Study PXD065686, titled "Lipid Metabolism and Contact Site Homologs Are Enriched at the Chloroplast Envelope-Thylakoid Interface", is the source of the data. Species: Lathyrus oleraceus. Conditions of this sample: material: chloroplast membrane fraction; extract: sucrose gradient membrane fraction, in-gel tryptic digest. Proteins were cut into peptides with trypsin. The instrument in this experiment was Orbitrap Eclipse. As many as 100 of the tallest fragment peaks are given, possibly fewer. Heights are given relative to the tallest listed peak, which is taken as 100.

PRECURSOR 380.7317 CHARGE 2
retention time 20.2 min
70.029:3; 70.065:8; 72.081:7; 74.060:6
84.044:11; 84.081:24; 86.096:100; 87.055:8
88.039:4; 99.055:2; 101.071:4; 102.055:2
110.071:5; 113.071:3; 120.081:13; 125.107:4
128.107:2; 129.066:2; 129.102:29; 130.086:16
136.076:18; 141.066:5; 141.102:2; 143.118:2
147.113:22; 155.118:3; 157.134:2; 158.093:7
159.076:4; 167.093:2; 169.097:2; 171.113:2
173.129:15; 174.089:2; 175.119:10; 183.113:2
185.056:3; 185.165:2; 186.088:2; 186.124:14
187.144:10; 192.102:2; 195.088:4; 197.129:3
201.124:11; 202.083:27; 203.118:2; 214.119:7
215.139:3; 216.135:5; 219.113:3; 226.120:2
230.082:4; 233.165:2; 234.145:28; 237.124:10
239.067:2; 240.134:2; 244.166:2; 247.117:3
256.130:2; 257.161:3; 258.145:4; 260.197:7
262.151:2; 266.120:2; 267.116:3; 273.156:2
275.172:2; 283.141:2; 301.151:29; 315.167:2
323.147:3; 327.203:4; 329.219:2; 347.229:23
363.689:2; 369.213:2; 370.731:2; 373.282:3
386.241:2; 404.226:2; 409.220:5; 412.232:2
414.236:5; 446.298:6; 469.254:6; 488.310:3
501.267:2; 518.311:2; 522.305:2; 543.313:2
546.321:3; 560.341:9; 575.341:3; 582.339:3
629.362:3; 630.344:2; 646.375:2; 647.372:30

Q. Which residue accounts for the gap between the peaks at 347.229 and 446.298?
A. The observed gap, 99.069, agrees with the residue mass of valine (V), 99.068.

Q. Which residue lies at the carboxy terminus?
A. Residue: lysine (K).

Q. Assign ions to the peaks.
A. Imm-V at 72.08; Imm-K-NH3 at 84.08; Imm-L/I at 86.10; Imm-N at 87.06; y1-H2O at 129.10; y1-NH3 at 130.09; y1 at 147.11; a2 at 173.13; internal-SN-CO at 174.09; b2-H2O at 183.11; internal-NV-CO at 186.12; b2 at 201.12; internal-SN at 202.08; internal-NV at 214.12; y4-NH3++ at 215.14; y2-H2O at 216.14; y2 at 234.15; internal-SNV-H2O at 283.14; internal-SNV at 301.15; b3 at 315.17; internal-NVL at 327.20; y3-H2O at 329.22; y3 at 347.23; a4 at 386.24; b4 at 414.24; y4 at 446.30; y5-NH3 at 543.31; y5 at 560.34; y6-H2O at 629.36; y6-NH3 at 630.34; y6 at 647.37

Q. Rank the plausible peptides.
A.
  LSNVLSK - 90%

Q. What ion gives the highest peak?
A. The annotation at m/z 86.096 is Imm-L/I, which stands for the immonium ion of leucine or isoleucine.